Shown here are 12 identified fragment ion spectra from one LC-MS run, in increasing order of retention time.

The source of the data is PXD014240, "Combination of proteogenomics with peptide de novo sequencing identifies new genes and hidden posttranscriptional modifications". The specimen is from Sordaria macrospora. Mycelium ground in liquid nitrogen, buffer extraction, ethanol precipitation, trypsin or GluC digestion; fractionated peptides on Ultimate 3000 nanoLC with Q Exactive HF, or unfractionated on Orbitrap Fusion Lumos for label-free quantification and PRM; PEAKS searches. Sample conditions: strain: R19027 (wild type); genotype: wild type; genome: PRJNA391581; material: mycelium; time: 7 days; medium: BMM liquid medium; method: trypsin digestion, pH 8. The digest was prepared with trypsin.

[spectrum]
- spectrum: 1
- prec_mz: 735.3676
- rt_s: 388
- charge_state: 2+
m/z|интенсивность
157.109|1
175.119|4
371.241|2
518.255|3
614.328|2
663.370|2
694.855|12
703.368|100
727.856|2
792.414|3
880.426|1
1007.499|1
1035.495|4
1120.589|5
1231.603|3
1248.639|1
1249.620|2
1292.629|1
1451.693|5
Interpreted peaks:
- y1, 175.119
- b6, 663.370
- b7, 792.414
- b9, 1035.495
- b9++, 518.255
- y1-H2O, 157.109
- y3-CH4SO, 371.241
- y5-CH4SO, 614.328
- y7-CH4SO, 880.426
- a9, 1007.499
- p-CH4SO++, 703.368
Rank 1: RGVNVHENEIM[Oxidation]R
P(correct): 90%
Other candidates: none close
Share of listed intensity explained: 81%
Residues the ladder does not order: R1-H6, N8-E9, I10-M11

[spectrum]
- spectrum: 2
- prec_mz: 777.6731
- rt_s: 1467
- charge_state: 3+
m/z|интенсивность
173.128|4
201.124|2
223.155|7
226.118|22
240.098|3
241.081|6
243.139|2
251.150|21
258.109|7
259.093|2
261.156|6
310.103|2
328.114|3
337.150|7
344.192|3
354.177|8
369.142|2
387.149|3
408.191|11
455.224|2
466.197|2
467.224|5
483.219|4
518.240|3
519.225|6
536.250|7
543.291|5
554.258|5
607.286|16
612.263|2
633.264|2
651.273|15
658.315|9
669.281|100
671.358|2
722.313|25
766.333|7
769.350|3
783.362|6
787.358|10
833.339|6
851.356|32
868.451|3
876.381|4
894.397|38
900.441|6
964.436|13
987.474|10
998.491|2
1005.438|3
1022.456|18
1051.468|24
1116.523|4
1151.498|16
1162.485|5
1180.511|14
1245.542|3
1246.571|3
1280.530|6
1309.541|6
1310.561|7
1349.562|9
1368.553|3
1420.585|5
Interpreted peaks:
- y2, 261.156
- y3, 408.191
- y4, 536.250
- y5, 607.286
- y6, 722.313
- y7, 851.356
- y8, 964.436
- y9, 1051.468
- y10, 1180.511
- y11, 1309.541
- b2, 251.150
- b4, 467.224
- b5, 554.258
- b6, 669.281
- b7, 766.333
- b8, 894.397
- b9, 1022.456
- b10, 1151.498
- b11, 1280.530
- y3-CH4SO, 344.192
- y4-H2O, 518.240
- y4-NH3, 519.225
- y5-CH4SO, 543.291
- y6-CH4SO, 658.315
- y7-CH4SO, 787.358
- y7-H2O, 833.339
- y8-CH4SO, 900.441
- y9-CH4SO, 987.474
- y10-CH4SO, 1116.523
- y10-H2O, 1162.485
- y12-NH3, 1420.585
- b6-H2O, 651.273
- b8-H2O, 876.381
- b9-NH3, 1005.438
- b12-H2O, 1349.562
- a2, 223.155
- int(SL-CO), 173.128
- int(SL), 201.124
- int(PQ), 226.118
- int(QE-H2O), 240.098
- int(EE-H2O), 241.081
- int(QE), 258.109
- int(EE), 259.093
- int(PQQ), 354.177
- int(QEE-H2O), 369.142
- int(QEE), 387.149
- int(PQQE), 483.219
- int(PQQEE), 612.263
Rank 1: HLTDSDPQQEESLEDAQM[Oxidation]NK
P(correct): 99%
Other candidates: none close
Share of listed intensity explained: 91%
Residues the ladder does not order: H1-L2, T3-D4, N19-K20

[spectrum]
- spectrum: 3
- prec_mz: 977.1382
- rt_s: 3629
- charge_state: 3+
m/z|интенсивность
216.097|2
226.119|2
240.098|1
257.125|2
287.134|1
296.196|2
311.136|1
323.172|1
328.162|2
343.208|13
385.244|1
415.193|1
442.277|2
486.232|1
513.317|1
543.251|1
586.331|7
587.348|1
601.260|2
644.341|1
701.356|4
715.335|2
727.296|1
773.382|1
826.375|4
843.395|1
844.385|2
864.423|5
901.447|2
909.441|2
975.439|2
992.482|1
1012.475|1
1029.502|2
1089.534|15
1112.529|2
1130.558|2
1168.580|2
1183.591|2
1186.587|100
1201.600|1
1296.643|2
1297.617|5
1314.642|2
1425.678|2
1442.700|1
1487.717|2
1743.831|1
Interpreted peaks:
- y3, 343.208
- y4, 442.277
- y6, 586.331
- y7, 701.356
- y8, 864.423
- y9, 992.482
- y10, 1089.534
- y11, 1186.587
- y12, 1314.642
- y13, 1442.700
- b4, 385.244
- b6, 644.341
- b7, 773.382
- b8, 901.447
- b9, 1029.502
- b10, 1130.558
- b11, 1201.600
- b14, 1487.717
- b16, 1743.831
- y11-H2O, 1168.580
- y12-H2O, 1296.643
- y12-NH3, 1297.617
- y13-NH3, 1425.678
- b3-H2O, 296.196
- b9-NH3, 1012.475
- b10-H2O, 1112.529
- b11-H2O, 1183.591
- int(SQ), 216.097
- int(QP), 226.119
- int(QQ), 257.125
- int(ASQ), 287.134
- int(QPP), 323.172
- int(QAQ), 328.162
- int(SQAQ), 415.193
- int(PPQY), 486.232
- int(PPQYD), 601.260
Rank 1: LSLAQMEQQTASQAQQPPQYDGSVPAR
P(correct): 99%
Other candidates: none close
Share of listed intensity explained: 91%
Residues the ladder does not order: L1-A4, Q5-M6, S12-A14, G22-S23, P25-R27

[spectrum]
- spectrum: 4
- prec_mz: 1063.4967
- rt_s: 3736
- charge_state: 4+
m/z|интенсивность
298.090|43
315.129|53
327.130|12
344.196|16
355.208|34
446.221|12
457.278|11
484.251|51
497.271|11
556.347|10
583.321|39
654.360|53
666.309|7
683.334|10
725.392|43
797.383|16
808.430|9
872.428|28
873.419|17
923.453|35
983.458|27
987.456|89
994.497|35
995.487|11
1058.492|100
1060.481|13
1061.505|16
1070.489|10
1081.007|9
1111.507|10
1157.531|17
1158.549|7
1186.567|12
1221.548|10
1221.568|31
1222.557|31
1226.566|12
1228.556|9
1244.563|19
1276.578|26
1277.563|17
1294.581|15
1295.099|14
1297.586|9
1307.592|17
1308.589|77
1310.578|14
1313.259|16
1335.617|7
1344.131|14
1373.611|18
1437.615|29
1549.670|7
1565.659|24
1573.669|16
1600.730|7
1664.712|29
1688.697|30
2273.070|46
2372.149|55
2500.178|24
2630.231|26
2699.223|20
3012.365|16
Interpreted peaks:
- y3, 355.208
- y4, 484.251
- y5, 583.321
- y6, 654.360
- y7, 725.392
- y8, 872.428
- y9, 987.456
- y10, 1058.492
- y11, 1221.548
- y12, 1308.589
- y13, 1437.615
- b3, 315.129
- b7, 683.334
- b10, 1111.507
- b11, 1297.586
- y8-CH4SO, 808.430
- y9-CH4SO, 923.453
- y10-CH4SO, 994.497
- b7-NH3, 666.309
- b22-H2O++, 1228.556
- b27-H2O, 3012.365
- int(PVF), 344.196
- int(PVFI), 457.278
- int(PGTLQ), 497.271
- int(PVFIV), 556.347
Rank 1: ANEPGTLQYHWSASTEDDKPVFIVQESYADM[Oxidation]AAVEAHK
P(correct): 90%
Other candidates: none close
Share of listed intensity explained: 51%
Residues the ladder does not order: A1-E3, P4-L7, Q8-H10, S12-Q25, A36-K38

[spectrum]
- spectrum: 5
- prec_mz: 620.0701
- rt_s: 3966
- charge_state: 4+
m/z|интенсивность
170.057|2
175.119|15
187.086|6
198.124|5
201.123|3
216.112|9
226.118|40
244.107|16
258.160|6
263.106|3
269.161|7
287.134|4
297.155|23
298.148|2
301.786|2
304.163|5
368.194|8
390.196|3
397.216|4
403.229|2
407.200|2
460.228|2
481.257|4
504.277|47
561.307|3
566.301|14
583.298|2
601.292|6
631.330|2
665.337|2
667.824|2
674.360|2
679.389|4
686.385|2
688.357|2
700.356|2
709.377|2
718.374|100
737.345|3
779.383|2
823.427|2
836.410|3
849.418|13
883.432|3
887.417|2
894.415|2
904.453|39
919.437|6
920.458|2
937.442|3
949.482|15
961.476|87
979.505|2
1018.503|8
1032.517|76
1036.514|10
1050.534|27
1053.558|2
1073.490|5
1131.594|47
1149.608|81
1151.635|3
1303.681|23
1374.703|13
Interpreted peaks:
- y1, 175.119
- y2, 304.163
- y3, 403.229
- y4, 504.277
- y6, 718.374
- y7, 904.453
- y8, 961.476
- y9, 1032.517
- b7, 779.383
- b7++, 390.196
- b9, 949.482
- b10, 1050.534
- b11, 1149.608
- b13, 1303.681
- b14, 1374.703
- y2-NH3, 287.134
- y5-H2O, 601.292
- y6-H2O, 700.356
- y7-NH3, 887.417
- b11-H2O, 1131.594
- b11-H2O++, 566.301
- int(VT), 201.123
- int(GW-CO), 216.112
- int(PGA), 226.118
- int(GW), 244.107
- int(PGAA), 297.155
- int(PGAAA), 368.194
Rank 1: IPMNSVHAVTVPGAAAGWVDTVER
P(correct): 99%
Other candidates: none close
Share of listed intensity explained: 84%
Residues the ladder does not order: I1-H7, A8-V9, P12-G13, V19-D20

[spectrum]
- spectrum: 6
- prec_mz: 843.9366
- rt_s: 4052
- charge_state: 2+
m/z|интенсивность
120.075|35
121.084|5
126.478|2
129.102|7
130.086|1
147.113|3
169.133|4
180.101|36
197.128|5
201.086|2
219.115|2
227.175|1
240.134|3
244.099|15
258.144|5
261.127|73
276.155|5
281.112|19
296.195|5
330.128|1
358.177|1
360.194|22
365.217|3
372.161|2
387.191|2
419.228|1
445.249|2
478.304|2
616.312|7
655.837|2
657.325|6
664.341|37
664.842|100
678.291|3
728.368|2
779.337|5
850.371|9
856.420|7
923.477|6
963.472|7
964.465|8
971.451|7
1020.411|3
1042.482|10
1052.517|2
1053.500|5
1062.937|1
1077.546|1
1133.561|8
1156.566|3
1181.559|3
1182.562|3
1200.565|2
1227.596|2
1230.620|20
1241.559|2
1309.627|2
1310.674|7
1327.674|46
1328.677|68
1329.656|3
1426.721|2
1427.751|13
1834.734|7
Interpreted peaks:
- y1, 147.113
- y2, 276.155
- y6, 678.291
- y7, 779.337
- y8, 850.371
- y9, 963.472
- y11, 1133.561
- y12, 1230.620
- y13, 1327.674
- y13++, 664.341
- b2, 261.127
- b3, 360.194
- y1-H2O, 129.102
- y1-NH3, 130.086
- y2-H2O, 258.144
- y3-H2O, 387.191
- b2-CH4SO, 197.128
- b3-CH4SO, 296.195
- int(PPGL), 365.217
- int(PPGLL), 478.304
- y13 isotope, 1328.677
Rank 1: LM[Oxidation]VPPGLLATGTDEEK
P(correct): 99%
Other candidates: none close
Share of listed intensity explained: 49%
Residues the ladder does not order: L1-M2, G6-L7, G11-E14

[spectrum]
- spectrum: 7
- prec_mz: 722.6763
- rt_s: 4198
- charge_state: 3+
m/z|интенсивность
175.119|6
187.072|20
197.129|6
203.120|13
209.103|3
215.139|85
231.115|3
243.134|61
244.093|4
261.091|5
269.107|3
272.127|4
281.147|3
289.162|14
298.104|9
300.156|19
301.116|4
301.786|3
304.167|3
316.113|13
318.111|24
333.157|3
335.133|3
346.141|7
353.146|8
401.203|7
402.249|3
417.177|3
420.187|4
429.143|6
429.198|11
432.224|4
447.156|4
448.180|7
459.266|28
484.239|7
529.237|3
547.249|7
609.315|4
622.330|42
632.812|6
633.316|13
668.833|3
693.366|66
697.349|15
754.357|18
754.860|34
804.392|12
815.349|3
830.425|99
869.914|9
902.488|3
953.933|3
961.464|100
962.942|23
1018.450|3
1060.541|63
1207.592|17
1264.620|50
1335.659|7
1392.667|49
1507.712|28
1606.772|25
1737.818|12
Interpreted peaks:
- y1, 175.119
- y3, 289.162
- y4, 402.249
- y5, 459.266
- y6, 622.330
- y7, 693.366
- y8, 830.425
- y9, 961.464
- y10, 1060.541
- y11, 1207.592
- y12, 1264.620
- y12++, 632.812
- y13, 1335.659
- y14, 1392.667
- y15, 1507.712
- y15++, 754.357
- y16, 1606.772
- y17, 1737.818
- b2, 243.134
- b3, 300.156
- b4, 429.198
- y19-NH3++, 953.933
- y20-NH3++, 1018.450
- a2, 215.139
- a4, 401.203
- int(EG), 187.072
- int(MV-CO), 203.120
- int(HA), 209.103
- int(MV), 231.115
- int(DGA), 244.093
- int(EM), 261.091
- int(MH), 269.107
- int(EGE-H2O), 298.104
- int(DGAG), 301.116
- int(GFV), 304.167
- int(EGE), 316.113
- int(GEM), 318.111
- int(GAGF), 333.157
- int(MVD), 346.141
- int(GEMV), 417.177
- int(EGEM), 447.156
Rank 1: LEGEMVDGAGFVMHAYGLGGR
P(correct): 99%
Other candidates: none close
Share of listed intensity explained: 84%
Residues the ladder does not order: L1-E2

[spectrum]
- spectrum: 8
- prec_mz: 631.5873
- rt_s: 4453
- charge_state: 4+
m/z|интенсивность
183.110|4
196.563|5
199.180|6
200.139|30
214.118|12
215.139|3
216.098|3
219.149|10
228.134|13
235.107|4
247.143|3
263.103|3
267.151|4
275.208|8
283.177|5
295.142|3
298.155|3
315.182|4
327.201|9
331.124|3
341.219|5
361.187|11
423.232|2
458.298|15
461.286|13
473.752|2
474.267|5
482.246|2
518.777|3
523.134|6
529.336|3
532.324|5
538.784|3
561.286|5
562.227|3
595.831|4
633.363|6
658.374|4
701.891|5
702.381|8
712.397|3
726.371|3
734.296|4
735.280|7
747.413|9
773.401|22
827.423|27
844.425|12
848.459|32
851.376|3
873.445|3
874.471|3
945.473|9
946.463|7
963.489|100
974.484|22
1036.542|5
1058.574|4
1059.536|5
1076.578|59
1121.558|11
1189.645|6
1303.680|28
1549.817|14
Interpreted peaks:
- y2, 275.208
- y3, 461.286
- y4, 532.324
- y5, 633.363
- y6, 747.413
- y7, 848.459
- y8, 963.489
- y8++, 482.246
- y9, 1076.578
- y9++, 538.784
- y10, 1189.645
- y11, 1303.680
- y12++, 701.891
- y13, 1549.817
- b7, 712.397
- b8, 827.423
- b9, 974.484
- b10, 1121.558
- b10++, 561.286
- y8-H2O, 945.473
- y8-NH3, 946.463
- y9-H2O, 1058.574
- y9-NH3, 1059.536
- a3, 228.134
- int(VN), 214.118
- int(LT), 215.139
- int(TN), 216.098
- int(FV-CO), 219.149
- int(DF-CO), 235.107
- int(FV), 247.143
- int(DF), 263.103
- int(PGK), 283.177
- int(FF), 295.142
- int(WK), 315.182
- int(VNL), 327.201
- int(TND), 331.124
- int(NLL), 341.219
- int(FVN), 361.187
- int(FVNL), 474.267
Rank 1: TPGKLTNDFFVNLLDTNTAWKK
P(correct): 99%
Other candidates: none close
Share of listed intensity explained: 74%
Residues the ladder does not order: T1-N7

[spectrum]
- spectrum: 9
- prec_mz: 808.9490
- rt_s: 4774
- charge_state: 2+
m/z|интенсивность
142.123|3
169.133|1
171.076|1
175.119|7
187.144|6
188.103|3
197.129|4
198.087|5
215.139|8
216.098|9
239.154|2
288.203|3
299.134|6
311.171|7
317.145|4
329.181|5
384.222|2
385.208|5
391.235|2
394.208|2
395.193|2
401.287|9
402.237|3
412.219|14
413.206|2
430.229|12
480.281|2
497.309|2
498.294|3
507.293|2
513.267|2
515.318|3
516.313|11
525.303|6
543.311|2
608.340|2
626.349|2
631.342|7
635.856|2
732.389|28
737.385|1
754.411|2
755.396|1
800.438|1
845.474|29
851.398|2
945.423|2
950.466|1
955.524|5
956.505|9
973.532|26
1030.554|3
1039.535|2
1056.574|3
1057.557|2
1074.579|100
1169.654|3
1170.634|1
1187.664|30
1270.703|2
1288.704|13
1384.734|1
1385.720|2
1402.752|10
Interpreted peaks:
- y1, 175.119
- y2, 288.203
- y3, 401.287
- y4, 516.313
- y5, 631.342
- y6, 732.389
- y7, 845.474
- y8, 973.532
- y9, 1074.579
- y10, 1187.664
- y11, 1288.704
- y12, 1402.752
- b2, 215.139
- b3, 329.181
- b4, 430.229
- b5, 543.311
- y8-H2O, 955.524
- y8-NH3, 956.505
- y9-H2O, 1056.574
- y9-NH3, 1057.557
- y10-H2O, 1169.654
- y10-NH3, 1170.634
- y11-H2O, 1270.703
- y11-H2O++, 635.856
- y12-H2O, 1384.734
- y12-NH3, 1385.720
- b2-H2O, 197.129
- b3-H2O, 311.171
- b4-H2O, 412.219
- b4-NH3, 413.206
- b5-H2O, 525.303
- b6-H2O, 626.349
- b7-H2O, 754.411
- b7-NH3, 755.396
- a2, 187.144
- a4, 402.237
- a5, 515.318
- p-NH3++, 800.438
- int(TN-CO), 188.103
- int(TN-H2O), 198.087
- int(TN), 216.098
- int(TNT-H2O), 299.134
- int(TNT), 317.145
Rank 1: LTNTLTQLTDDILR
P(correct): 99%
Other candidates: none close
Share of listed intensity explained: 90%
Residues the ladder does not order: L1-T2

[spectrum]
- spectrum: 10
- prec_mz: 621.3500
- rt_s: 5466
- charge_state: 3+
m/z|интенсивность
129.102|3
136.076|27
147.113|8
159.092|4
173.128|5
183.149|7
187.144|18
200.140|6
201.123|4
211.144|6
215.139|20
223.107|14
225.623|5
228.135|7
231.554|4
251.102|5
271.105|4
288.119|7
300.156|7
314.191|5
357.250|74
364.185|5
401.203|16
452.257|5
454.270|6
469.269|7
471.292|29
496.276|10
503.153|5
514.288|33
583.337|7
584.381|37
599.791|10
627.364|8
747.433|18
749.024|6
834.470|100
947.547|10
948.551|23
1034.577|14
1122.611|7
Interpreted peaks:
- y1, 147.113
- y3, 357.250
- y4, 471.292
- y5, 584.381
- y6, 747.433
- y7, 834.470
- y8, 947.547
- y9, 1034.577
- b2, 215.139
- b4, 401.203
- b5, 514.288
- b6, 627.364
- y1-H2O, 129.102
- y4-NH3, 454.270
- b5-H2O, 496.276
- a2, 187.144
- int(SL-CO), 173.128
- int(PL-CO), 183.149
- int(IN-CO), 200.140
- int(SL), 201.123
- int(PL), 211.144
- int(SY-CO), 223.107
- int(IN), 228.135
- int(SY), 251.102
- int(TAD), 288.119
- int(ADL), 300.156
- int(LSY), 364.185
- imm. Y, 136.076
Rank 1: LTADLINSSLSYLNPLK
P(correct): 99%
Other candidates: none close
Share of listed intensity explained: 85%
Residues the ladder does not order: L1-T2, A3-D4, N7-S8, P15-L16

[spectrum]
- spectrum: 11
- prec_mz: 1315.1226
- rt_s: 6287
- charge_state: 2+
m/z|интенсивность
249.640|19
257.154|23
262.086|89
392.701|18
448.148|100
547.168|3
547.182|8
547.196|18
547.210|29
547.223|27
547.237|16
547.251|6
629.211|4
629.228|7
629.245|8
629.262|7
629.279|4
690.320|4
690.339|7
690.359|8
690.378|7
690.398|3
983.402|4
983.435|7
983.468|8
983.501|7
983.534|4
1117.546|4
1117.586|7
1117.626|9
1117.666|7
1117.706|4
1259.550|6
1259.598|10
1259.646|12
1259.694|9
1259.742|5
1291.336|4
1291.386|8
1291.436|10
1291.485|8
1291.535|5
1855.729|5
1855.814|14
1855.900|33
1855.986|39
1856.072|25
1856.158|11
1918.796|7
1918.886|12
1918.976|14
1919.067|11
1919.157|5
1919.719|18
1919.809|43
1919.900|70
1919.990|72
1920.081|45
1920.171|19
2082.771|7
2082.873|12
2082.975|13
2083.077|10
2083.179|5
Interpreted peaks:
- y6, 690.359
- y11, 1117.626
- y13, 1259.694
- y19, 1919.990
- y20, 2083.077
- b2, 262.086
- b4, 448.148
- b5, 547.223
- y19-CH4SO, 1855.986
Rank 1: NM[Oxidation]ADVYPSLSEM[Oxidation]AATALAALEEATK
P(correct): 90%
Other candidates: none close
Share of listed intensity explained: 35%
Residues the ladder does not order: N1-M2, A3-D4, P7-M12, T15-A19, L20-K25

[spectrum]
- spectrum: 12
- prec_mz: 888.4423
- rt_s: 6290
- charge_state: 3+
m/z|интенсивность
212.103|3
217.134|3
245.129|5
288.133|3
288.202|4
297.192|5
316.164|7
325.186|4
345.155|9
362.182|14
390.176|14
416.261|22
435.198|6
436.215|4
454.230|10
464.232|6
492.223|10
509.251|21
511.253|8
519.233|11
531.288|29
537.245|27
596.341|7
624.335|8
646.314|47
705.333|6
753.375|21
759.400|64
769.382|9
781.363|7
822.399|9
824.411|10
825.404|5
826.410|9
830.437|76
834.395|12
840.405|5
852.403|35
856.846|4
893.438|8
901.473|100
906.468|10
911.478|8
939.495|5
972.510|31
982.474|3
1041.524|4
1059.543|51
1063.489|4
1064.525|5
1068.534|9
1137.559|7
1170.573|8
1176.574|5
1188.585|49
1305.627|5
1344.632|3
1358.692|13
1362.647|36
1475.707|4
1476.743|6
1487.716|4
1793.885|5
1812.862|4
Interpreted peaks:
- y2, 288.202
- y3, 416.261
- y4, 531.288
- y5, 646.314
- y6, 759.400
- y7, 830.437
- y8, 901.473
- y9, 972.510
- y10, 1059.543
- y11, 1188.585
- y13, 1358.692
- y18++, 906.468
- b5, 390.176
- b6, 537.245
- b8, 781.363
- b9, 852.403
- b12, 1063.489
- b13, 1176.574
- b14, 1305.627
- b15, 1362.647
- y10-H2O, 1041.524
- y11-H2O, 1170.573
- b6-H2O, 519.233
- b9-H2O, 834.395
- b15-H2O, 1344.632
- a5, 362.182
- a6, 509.251
- a8, 753.375
- a9, 824.411
- int(PGG), 212.103
- int(FP-CO), 217.134
- int(FP), 245.129
- int(PFA), 316.164
- int(PGGL), 325.186
- int(PGGLE), 454.230
- int(PGGLEG), 511.253
Rank 1: GGAGFFPFAPGGLEGIESAAALDDQLR
P(correct): 99%
Other candidates: none close
Share of listed intensity explained: 82%
Residues the ladder does not order: G1-F5, P7-F8, P10-G12, L26-R27